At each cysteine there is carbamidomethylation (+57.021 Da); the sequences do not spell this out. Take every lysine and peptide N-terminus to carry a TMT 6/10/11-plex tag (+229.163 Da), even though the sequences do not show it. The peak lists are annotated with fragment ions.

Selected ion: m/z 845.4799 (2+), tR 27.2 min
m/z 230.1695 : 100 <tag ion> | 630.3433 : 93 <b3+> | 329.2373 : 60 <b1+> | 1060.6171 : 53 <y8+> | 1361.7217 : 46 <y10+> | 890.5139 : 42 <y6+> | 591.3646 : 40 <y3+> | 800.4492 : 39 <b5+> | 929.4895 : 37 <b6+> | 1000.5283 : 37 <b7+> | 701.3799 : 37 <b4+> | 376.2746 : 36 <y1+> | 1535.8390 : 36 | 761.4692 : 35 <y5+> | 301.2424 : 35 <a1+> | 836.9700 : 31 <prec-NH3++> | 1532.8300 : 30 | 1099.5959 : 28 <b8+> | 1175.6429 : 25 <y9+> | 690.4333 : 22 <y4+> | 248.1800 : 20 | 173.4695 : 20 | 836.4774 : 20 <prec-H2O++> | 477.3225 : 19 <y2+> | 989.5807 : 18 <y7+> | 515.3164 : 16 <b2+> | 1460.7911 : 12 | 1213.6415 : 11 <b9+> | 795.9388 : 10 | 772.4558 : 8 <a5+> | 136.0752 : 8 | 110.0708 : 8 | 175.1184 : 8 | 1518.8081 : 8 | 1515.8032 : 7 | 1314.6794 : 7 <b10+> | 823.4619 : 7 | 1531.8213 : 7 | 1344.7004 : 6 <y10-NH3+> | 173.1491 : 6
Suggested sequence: VWDAVEAVNTK
ID confidence: high, 99%
Runners-up: none close
Calculated monoisotopic mass: 1688.9503 Da
Precursor mass error: -3.0 ppm
Organism: Chaetomium thermophilum
Precursor neutral mass: 1688.945 Da

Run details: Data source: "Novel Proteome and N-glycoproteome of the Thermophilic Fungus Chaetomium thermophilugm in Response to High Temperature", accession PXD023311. Origin (species): Thermochaetoides thermophila. Recorded for this sample: strain: CGMCC 3.17990; material: mycelium; medium: CCM medium; time: 3 days growth; temperature: 30, 50 and 55 °C mixed in one TMT set; fraction: 4. Protease used: trypsin. For these measurements the instrument was Q Exactive Plus and fragmentation was done by HCD.